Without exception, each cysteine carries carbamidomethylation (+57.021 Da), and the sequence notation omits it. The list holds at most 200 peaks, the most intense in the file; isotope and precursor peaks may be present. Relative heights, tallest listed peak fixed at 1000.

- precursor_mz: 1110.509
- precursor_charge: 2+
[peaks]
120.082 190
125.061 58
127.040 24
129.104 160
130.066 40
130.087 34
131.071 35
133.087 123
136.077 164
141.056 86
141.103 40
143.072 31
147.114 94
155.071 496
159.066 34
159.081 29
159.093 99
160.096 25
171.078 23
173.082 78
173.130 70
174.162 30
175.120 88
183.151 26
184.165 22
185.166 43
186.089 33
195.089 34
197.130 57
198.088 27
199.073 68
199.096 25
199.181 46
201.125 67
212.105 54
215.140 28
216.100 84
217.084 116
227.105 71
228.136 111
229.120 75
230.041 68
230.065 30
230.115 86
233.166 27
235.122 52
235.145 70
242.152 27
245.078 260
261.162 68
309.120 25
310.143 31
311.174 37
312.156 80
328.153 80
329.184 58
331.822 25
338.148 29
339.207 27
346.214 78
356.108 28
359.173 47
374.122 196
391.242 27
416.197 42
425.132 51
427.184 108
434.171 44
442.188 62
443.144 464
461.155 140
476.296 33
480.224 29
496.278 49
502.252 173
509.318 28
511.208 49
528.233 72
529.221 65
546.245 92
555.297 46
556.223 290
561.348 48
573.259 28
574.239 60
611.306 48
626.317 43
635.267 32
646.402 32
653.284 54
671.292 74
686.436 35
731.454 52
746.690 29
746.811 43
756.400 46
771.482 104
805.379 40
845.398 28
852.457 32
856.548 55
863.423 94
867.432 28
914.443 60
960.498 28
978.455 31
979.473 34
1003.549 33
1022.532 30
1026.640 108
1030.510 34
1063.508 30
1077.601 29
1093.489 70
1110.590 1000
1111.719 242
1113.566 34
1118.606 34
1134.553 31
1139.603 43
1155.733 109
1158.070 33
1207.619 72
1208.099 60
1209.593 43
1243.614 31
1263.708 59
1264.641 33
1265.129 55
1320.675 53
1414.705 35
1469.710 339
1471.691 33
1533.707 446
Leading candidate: DEESLIPETIDDLM(ox)TPEEK, probability 0.99
Modified residues: oxidation on M14
Chemical formula: C93H150N20O40S
Theoretical neutral mass: 2219.0039 Da
Matched intensity: 31%
Cleavages seen: 10 of 18
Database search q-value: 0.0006
Protein: Intermembrane lipid transfer protein VPS13C (VPS13C, Q709C8)
Interpreted peaks: 147.11 -> y1, 502.25 -> y4, 863.42 -> y7, 978.46 -> y8, 1093.49 -> y9, 1533.71 -> y13, 245.08 -> b2, 374.12 -> b3, 461.16 -> b4, 574.24 -> b5, 129.10 -> y1-H2O, 130.09 -> y1-NH3, 1243.61 -> y11-CH4SO, 1469.71 -> y13-CH4SO, 979.47 -> y17-H2O²⁺, 356.11 -> b3-H2O, 443.14 -> b4-H2O, 556.22 -> b5-H2O, 217.08 -> a2, 546.25 -> a5, 310.14 -> int. PET-H2O, 328.15 -> int. PET, 671.29 -> int. PETIDD

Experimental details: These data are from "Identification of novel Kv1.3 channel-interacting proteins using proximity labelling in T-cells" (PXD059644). The sample under study is from Homo sapiens. The digestion used trypsin. Recorded on Q Exactive. The peak lists were processed by MaxQuant, which moves fragments of known charge to their 1+ m/z.